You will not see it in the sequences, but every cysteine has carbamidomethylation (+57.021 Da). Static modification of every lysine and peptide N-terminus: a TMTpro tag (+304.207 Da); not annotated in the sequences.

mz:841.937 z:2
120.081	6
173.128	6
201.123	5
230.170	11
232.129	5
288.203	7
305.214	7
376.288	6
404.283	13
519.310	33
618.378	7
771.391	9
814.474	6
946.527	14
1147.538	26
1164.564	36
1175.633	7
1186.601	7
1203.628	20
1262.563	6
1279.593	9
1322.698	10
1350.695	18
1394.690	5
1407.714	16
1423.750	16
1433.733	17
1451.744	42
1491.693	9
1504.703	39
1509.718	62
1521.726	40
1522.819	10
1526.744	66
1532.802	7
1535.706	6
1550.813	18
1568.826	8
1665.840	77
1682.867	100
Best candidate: VDVGRDQEFTVN (99%)
Modified residues: only the fixed ones | Elemental formula: C66[13C]7H116N18[15N]2O25 | Calculated mass: 1681.8596 Da | Share of listed intensity explained: 55% | Bonds covered: 8 of 11 | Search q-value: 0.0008 | From protein: Filamin-C (FLNC, A0A9F5IMK9) | Position in protein: 981-992 | Protein's organism: Python bivittatus | Termini: one end was not made by the enzyme | Order not fixed by the main ion series: G4-D6, Q7-E8
Assignments: 1682.867: precursor | 1451.744: b10 | 1164.564: y10 | 519.310: b2 | 1147.538: y10-NH3 | 1203.628: b8 | 1350.695: b9 | 1550.813: b11 | 1433.733: b10-H2O | 1423.750: a10 | 946.527: b6 | 404.283: b1 | 1522.819: a11 | 1322.698: a9 | 1279.593: y11 | 1186.601: b8-NH3 | 618.378: b3 | 305.214: tag ion | 1175.633: a8 | 1532.802: b11-H2O | 376.288: a1 | 1262.563: y11-NH3 | 120.081: Imm-F | 814.474: b5-NH3 | 232.129: y2

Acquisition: Source species: Python bivittatus. Recorded for this sample: material: heart ventricle tissue; mixed: pooled feeding timepoints (TMT multiplex). Proteins were digested with trypsin. For these measurements the instrument was Q Exactive HF-X. Processing: isotope clusters collapsed and converted to charge 1; other peaks left as measured.